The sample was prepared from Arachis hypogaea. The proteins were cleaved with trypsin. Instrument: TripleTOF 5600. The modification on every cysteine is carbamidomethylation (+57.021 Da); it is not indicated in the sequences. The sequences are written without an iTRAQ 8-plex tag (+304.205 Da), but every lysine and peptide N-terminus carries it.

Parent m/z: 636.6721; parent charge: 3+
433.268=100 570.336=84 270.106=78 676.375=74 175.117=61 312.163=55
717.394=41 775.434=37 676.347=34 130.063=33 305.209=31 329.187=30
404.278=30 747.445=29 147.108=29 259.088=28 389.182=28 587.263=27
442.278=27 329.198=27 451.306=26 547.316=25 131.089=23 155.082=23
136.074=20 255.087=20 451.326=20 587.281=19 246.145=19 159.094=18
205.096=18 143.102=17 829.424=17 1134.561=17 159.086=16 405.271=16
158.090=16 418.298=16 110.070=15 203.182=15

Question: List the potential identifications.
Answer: QWGVPGDFFGALPGR
ID confidence: 0.99
Other candidates: none

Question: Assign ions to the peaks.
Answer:
mz,ion
433.268,b1+
570.336,y6+
270.106,internal PGD
676.375,b3+
175.117,y1+
312.163,y3-NH3+
717.394,y7+
775.434,b4+
305.209,intact tag
747.445,a4+
442.278,y4+
329.198,y3+
155.082,internal PG
159.094,Imm-W
205.096,internal FG
405.271,a1+
158.090,y1-NH3+

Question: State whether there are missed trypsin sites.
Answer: There are none.